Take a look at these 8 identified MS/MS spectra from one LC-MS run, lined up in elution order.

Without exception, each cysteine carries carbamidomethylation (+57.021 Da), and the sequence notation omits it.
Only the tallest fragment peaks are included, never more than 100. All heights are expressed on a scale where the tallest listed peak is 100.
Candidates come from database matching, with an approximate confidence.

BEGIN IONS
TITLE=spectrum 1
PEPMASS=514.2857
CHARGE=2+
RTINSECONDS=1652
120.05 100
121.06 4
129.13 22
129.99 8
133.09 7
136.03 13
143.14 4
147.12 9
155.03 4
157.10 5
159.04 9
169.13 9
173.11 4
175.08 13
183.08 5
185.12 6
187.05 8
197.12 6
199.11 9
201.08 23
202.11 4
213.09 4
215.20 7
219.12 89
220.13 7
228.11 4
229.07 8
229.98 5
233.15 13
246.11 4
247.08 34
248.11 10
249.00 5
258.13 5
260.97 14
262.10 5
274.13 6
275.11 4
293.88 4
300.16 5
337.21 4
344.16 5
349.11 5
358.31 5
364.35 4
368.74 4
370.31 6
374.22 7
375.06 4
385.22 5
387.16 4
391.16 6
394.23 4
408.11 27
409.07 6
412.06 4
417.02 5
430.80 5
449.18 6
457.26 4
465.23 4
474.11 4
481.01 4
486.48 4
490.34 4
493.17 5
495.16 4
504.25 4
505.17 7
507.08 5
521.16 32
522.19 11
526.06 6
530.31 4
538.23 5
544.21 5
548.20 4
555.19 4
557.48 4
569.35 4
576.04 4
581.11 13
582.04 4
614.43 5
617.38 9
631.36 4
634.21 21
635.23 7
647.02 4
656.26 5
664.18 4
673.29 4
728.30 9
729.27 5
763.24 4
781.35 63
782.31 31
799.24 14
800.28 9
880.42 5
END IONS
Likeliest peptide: FVFLLCTK 0.99
Ions assigned: {"y(1)-H2O": 129.13, "y(1)": 147.12, "a(2)": 219.12, "b(2)-H2O": 229.07, "b(2)": 247.08, "y(2)": 248.11, "b(3)": 394.23, "y(3)": 408.11, "y(3) 13C": 409.07, "y(4)": 521.16, "y(4) 13C": 522.19, "y(5)": 634.21, "y(5) 13C": 635.23, "y(6)": 781.35, "y(6) 13C": 782.31, "y(7)": 880.42}

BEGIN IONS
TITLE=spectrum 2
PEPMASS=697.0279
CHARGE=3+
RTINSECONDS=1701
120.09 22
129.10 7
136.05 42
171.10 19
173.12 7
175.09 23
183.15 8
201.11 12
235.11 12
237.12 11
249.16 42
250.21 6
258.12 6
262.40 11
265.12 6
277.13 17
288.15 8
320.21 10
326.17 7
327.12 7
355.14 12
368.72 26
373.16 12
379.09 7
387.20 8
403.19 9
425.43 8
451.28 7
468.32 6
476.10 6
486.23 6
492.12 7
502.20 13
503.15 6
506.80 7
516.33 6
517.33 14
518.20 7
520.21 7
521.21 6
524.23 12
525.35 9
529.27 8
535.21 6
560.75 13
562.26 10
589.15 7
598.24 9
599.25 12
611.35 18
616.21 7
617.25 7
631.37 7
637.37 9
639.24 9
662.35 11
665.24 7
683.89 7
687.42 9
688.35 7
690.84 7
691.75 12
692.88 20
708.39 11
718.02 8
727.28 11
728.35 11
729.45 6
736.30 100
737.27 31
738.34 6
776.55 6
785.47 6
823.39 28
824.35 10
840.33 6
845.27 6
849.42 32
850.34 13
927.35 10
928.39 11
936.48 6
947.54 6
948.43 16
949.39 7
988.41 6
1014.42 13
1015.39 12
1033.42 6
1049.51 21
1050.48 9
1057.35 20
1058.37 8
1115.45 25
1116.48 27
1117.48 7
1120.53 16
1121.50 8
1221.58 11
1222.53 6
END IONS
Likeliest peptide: LGSDFNAYTATVLPHVIDR 0.99
Ions assigned: {"imm. F": 120.09, "imm. Y": 136.05, "b(2)": 171.10, "y(1)": 175.09, "b(3)": 258.12, "y(5)++": 320.21, "b(4)-H2O": 355.14, "b(4)": 373.16, "y(3)": 403.19, "b(9)-H2O++": 476.10, "a(5)": 492.12, "y(4)": 502.20, "b(5)": 520.21, "y(10)++": 560.75, "b(11)-H2O++": 562.26, "y(11)++ or y(16)+++": 611.35, "b(6)-H2O": 616.21, "b(6)-NH3": 617.25, "y(5)": 639.24, "y(12)++": 692.88, "y(13)++": 728.35, "y(6)": 736.30, "y(6) 13C": 737.27, "a(8)": 840.33, "y(7)": 849.42, "y(7) 13C": 850.34, "y(8)": 948.43, "y(8) 13C": 949.39, "y(18)++": 988.41, "y(9)": 1049.51, "y(9) 13C": 1050.48, "y(10)": 1120.53, "y(10) 13C": 1121.50, "y(11)": 1221.58}

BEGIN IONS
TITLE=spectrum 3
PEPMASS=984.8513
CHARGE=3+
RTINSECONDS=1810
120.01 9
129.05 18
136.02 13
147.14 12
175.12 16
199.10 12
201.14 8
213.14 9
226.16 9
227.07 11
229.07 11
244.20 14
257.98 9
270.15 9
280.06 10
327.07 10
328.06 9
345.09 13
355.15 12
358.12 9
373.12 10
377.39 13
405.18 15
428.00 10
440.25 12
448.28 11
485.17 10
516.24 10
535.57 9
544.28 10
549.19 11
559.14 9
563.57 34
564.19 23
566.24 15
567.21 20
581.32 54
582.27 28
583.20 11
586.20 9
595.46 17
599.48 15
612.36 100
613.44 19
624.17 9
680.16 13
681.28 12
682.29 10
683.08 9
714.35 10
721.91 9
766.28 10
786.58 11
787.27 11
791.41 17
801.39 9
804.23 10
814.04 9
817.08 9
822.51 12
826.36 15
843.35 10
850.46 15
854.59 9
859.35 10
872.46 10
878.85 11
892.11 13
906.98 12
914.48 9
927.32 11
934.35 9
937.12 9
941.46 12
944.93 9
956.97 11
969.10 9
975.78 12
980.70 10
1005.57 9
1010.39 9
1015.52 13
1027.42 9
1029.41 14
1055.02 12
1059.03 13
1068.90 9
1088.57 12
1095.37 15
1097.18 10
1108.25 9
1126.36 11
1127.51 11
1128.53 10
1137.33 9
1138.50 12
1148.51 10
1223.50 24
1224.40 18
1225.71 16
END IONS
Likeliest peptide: KFPPPIPPMLQNLQQPPPAGDDLNTAR 0.99
Ions assigned: {"imm. F": 120.01, "y(1)": 175.12, "a(3) or y(6)++": 345.09, "b(3)-H2O": 355.15, "b(3)": 373.12, "y(11)++": 563.57, "b(5)": 567.21, "y(12)++": 612.36, "b(14)++": 801.39, "y(7)": 804.23, "y(8)-H2O": 843.35, "b(9)": 1005.57, "y(10)": 1029.41, "y(20)++": 1088.57, "y(11)": 1126.36, "y(21)++": 1137.33, "y(12)": 1223.50, "y(12) 13C": 1224.40}

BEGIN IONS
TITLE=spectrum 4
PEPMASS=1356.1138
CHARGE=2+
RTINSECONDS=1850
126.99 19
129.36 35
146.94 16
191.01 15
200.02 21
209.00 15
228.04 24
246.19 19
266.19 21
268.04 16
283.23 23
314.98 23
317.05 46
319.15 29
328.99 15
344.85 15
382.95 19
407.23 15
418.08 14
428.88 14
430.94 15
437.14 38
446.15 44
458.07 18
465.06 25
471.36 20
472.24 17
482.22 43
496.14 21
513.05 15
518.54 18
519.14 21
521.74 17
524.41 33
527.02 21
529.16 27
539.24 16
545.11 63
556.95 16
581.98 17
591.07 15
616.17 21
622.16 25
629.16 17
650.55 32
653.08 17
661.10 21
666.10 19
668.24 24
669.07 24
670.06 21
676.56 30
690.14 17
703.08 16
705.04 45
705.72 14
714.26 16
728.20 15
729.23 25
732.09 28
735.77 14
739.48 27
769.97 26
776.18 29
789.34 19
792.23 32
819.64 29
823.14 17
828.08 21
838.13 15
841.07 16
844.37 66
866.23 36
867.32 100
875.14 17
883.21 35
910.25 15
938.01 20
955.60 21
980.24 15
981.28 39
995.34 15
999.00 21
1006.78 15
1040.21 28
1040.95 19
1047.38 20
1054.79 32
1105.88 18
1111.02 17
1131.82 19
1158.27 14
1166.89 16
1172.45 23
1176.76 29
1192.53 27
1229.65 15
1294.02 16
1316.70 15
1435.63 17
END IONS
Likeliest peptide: VNDTDVCGSPLVNNVFNPTGEFCR 0.90
Ions assigned: {"y(2)-H2O": 317.05, "b(3)": 328.99, "y(3)": 482.22, "b(5)-H2O": 527.02, "b(5)": 545.11, "a(6)": 616.17, "y(5)": 668.24, "a(7)": 776.18, "b(8)-NH3": 844.37, "y(7)": 866.23, "y(8)": 980.24, "b(11)": 1158.27}

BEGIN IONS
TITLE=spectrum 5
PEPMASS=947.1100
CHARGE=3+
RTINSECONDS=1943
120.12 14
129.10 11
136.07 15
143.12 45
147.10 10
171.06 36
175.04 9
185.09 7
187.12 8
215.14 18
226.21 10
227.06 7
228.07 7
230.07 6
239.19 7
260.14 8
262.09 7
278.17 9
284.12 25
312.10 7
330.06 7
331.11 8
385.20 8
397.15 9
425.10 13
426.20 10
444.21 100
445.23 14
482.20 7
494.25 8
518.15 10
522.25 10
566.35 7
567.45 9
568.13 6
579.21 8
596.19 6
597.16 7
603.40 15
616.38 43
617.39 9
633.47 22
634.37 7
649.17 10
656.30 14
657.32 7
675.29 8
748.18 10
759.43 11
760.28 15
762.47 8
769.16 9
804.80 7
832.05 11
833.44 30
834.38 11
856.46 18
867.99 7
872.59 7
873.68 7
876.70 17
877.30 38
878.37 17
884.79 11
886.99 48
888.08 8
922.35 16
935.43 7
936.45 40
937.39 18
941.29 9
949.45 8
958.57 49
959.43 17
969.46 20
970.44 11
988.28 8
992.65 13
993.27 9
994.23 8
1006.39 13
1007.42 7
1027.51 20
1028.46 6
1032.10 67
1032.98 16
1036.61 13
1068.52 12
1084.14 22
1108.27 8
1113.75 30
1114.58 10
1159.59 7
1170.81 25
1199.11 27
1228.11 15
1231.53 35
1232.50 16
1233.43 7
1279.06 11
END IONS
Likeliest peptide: GILTDNYFYSFGDDPKEEVMTLER 0.99
Ions assigned: {"imm. F": 120.12, "imm. Y": 136.07, "a(2)": 143.12, "b(2)": 171.06, "y(1)": 175.04, "b(3)": 284.12, "b(4)": 385.20, "y(4)": 518.15, "b(6)-H2O": 596.19, "b(6)-NH3": 597.16, "y(10)++": 616.38, "y(5)": 649.17, "y(6)": 748.18, "b(7)-NH3 or y(13)++": 760.28, "b(14)++": 804.80, "y(14)++": 833.44, "y(15)-H2O++": 867.99, "y(15)++": 876.70, "y(7)": 877.30, "y(7) 13C": 878.37, "p-H2O+++": 941.29, "y(16)++": 958.57, "y(8)": 1006.39, "y(8) 13C": 1007.42, "y(17)++": 1032.10, "y(18)++": 1113.75, "y(19)++": 1170.81, "y(20)++": 1228.11, "y(10)": 1231.53, "y(10) 13C": 1232.50}

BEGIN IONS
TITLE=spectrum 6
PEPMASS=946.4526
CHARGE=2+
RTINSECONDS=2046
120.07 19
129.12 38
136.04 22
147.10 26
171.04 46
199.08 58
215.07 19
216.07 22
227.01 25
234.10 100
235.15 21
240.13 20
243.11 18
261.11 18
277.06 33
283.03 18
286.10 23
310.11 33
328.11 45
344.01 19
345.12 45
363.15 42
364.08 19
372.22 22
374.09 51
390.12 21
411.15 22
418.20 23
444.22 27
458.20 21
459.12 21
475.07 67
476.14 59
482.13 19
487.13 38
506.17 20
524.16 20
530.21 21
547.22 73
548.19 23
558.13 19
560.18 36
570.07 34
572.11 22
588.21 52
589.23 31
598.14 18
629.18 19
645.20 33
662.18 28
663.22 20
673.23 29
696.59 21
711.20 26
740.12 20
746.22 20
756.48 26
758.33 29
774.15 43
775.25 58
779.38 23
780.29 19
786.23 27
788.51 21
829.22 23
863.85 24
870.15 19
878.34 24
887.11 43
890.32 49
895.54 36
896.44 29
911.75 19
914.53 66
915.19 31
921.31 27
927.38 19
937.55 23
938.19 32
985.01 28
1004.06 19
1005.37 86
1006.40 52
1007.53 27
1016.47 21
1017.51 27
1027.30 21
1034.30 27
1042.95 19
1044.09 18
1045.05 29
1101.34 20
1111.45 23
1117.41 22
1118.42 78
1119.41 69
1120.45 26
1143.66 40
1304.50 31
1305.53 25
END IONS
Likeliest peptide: TPEM[Oxidation]LWLDDLDALESK 0.99
Ions assigned: {"y(1)-H2O": 129.12, "y(1)": 147.10, "a(2)": 171.04, "b(2)": 199.08, "y(2)-H2O": 216.07, "y(2)": 234.10, "b(3)-H2O": 310.11, "b(3)": 328.11, "y(3)": 363.15, "y(4)-NH3": 459.12, "b(4)": 475.07, "y(5)-NH3": 530.21, "y(5)": 547.22, "y(5) 13C": 548.19, "y(10)++ or a(5)": 560.18, "b(5)-H2O": 570.07, "b(5)": 588.21, "y(6)": 662.18, "a(6)": 746.22, "y(7)-NH3": 758.33, "b(6)": 774.15, "y(7)": 775.25, "b(7) or y(15)-H2O++": 887.11, "y(8)": 890.32, "p-H2O++": 937.55, "y(9)": 1005.37, "y(9) 13C": 1006.40, "b(9)": 1117.41, "y(10)": 1118.42, "y(10) 13C": 1119.41, "y(11)": 1304.50, "y(11) 13C": 1305.53}

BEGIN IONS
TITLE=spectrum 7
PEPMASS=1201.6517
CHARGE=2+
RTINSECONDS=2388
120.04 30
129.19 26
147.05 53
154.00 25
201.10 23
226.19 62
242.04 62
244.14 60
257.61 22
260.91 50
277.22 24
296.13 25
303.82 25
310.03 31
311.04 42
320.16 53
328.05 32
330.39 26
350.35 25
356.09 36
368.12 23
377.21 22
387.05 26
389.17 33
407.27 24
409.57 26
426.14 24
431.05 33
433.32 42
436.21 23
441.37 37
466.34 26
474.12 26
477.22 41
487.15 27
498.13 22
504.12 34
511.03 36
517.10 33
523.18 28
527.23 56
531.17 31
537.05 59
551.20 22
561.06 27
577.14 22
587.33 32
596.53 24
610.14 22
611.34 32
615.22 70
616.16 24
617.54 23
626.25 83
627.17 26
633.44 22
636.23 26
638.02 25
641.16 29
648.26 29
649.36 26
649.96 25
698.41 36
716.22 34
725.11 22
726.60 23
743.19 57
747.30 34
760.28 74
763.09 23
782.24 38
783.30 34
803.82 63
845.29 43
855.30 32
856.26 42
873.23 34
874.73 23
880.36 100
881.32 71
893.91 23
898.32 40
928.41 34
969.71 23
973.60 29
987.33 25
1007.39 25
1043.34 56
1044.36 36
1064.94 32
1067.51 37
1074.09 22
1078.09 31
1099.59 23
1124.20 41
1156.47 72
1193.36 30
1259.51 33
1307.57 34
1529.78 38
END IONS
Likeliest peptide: TAFLQAQIPLYLYPFLSTTSK 0.99
Ions assigned: {"imm. F": 120.04, "y(1)": 147.05, "b(3)": 320.16, "b(4)": 433.32, "y(4)": 436.21, "y(5)": 523.18, "b(5)": 561.06, "b(6)-NH3": 615.22, "b(6)-NH3 13C": 616.16, "y(6)": 636.23, "b(7)-NH3": 743.19, "b(7)": 760.28, "b(8)-H2O": 855.30, "b(8)-NH3": 856.26, "b(8)": 873.23, "y(8)": 880.36, "y(8) 13C": 881.32, "y(9)": 1043.34, "y(9) 13C": 1044.36, "y(10)": 1156.47, "p-NH3++": 1193.36, "y(13)": 1529.78}

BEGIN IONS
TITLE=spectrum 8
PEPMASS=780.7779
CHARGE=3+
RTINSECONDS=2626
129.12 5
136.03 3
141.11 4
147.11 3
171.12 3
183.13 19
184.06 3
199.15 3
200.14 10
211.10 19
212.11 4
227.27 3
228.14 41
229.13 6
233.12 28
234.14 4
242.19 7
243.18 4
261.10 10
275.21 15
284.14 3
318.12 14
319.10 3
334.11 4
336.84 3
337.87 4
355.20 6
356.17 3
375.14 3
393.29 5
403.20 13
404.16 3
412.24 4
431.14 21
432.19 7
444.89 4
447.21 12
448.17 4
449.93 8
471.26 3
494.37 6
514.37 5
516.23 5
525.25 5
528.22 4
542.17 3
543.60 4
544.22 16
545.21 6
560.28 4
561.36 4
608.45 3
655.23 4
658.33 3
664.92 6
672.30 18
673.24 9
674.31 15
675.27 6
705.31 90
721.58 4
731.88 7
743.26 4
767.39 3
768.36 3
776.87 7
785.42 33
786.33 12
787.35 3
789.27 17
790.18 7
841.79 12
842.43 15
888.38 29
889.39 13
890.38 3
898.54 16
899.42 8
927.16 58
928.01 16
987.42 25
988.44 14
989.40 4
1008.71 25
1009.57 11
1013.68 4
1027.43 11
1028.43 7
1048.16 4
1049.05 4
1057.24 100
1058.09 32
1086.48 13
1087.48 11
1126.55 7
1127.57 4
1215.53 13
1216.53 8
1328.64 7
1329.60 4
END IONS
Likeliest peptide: INPYGLIQILEVVVDNIGDKK 0.99
Ions assigned: {"imm. Y": 136.03, "y(1)": 147.11, "a(2)": 200.14, "b(2)-NH3": 211.10, "b(2)": 228.14, "y(2)": 275.21, "y(4)": 447.21, "y(4) 13C": 448.17, "y(10)++": 544.22, "y(5)": 560.28, "y(11)++": 608.45, "b(6)": 658.33, "y(12)++": 664.92, "y(6)": 674.31, "y(6) 13C": 675.27, "y(19)+++": 705.31, "y(14)++": 785.42, "y(7)": 789.27, "y(7) 13C": 790.18, "y(15)++": 842.43, "y(8)": 888.38, "y(8) 13C": 889.39, "y(16)++": 898.54, "y(17)++": 927.16, "y(9)": 987.42, "y(9) 13C": 988.44, "y(18)++": 1008.71, "y(19)++": 1057.24, "y(10)": 1086.48, "y(10) 13C": 1087.48, "y(11)": 1215.53, "y(11) 13C": 1216.53, "y(12)": 1328.64, "y(12) 13C": 1329.60}

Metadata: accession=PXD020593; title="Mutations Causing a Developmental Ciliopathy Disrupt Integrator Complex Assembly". The study covers Drosophila melanogaster and Homo sapiens. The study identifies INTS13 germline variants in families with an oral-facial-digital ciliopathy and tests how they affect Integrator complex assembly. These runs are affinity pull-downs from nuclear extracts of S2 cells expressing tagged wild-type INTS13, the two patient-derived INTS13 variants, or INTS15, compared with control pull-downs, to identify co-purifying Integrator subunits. Recorded for this sample: strain: S2. Protease: trypsin. Instrument = Orbitrap Fusion. The fragment scans are low resolution (about ±0.5 m/z).